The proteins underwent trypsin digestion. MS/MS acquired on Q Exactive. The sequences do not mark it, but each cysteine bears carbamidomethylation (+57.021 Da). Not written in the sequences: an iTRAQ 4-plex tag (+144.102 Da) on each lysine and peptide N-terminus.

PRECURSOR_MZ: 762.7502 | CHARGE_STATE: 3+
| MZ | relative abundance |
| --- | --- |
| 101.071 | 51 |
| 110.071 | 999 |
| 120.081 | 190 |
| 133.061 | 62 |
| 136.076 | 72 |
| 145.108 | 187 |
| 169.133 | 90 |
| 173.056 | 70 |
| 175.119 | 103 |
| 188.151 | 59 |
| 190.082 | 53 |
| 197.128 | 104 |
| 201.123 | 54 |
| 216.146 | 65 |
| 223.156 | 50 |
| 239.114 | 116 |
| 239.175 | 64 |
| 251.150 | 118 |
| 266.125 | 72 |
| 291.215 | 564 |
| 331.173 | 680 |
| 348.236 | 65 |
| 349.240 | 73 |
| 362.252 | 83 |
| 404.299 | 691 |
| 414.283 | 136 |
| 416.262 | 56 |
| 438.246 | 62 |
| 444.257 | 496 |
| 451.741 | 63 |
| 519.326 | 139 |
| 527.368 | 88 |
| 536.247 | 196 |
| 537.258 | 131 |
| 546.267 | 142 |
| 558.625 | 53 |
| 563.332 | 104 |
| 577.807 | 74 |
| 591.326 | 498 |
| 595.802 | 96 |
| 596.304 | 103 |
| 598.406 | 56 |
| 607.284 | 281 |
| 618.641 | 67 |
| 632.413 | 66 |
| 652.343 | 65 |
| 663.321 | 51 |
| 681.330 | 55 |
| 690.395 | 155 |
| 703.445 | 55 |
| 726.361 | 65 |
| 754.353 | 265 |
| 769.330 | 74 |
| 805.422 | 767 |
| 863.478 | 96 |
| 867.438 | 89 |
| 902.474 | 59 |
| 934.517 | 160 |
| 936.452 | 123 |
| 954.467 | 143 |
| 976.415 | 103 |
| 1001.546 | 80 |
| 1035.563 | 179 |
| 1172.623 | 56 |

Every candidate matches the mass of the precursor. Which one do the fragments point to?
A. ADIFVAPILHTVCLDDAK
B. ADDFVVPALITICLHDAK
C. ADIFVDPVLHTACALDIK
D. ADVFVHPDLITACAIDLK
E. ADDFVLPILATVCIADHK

C: ADIFVDPVLHTACALDIK.

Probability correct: 99%
Fragment matches:
- 291.215: y1
- 404.299: y2
- 519.326: y3
- 632.413: y4
- 703.445: y5
- 863.478: y6
- 934.517: y7
- 1035.563: y8
- 1172.623: y9
- 216.146: b1
- 331.173: b2
- 444.257: b3
- 591.326: b4
- 690.395: b5
- 805.422: b6
- 902.474: b7
- 1001.546: b8
- 577.807: y9-H2O(2+)
- 188.151: a1
- 416.262: a3
- 563.332: a4
- 169.133: int(PV-CO)
- 197.128: int(PV)
- 223.156: int(LH-CO)
- 239.114: int(HT)
- 251.150: int(LH)
- 110.071: H immonium
- 120.081: F immonium
- 145.108: tag ion